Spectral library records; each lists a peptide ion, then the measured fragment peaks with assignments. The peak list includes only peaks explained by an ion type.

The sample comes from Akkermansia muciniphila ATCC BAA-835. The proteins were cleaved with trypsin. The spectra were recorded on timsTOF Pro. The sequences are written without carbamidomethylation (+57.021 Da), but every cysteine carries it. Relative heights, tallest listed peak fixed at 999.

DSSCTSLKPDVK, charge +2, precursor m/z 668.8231
246.1816 46 [y2]
458.2595 51 [y4]
586.3530 33 [y5]
611.3021 13 [y11++]
620.1923 17 [b6-H2O]
638.1989 11 [b6]
659.8192 22 [p-H2O++]
660.3117 25 [p-NH3++]
699.4342 25 [y6]
733.2800 21 [b7-H2O]
751.2886 14 [b7]
786.4647 44 [y7]
887.5189 38 [y8]
1047.5546 26 [y9]
1091.4630 38 [b10]
1134.5764 71 [y10]
1336.6361 999 [p]
Certainty: 99%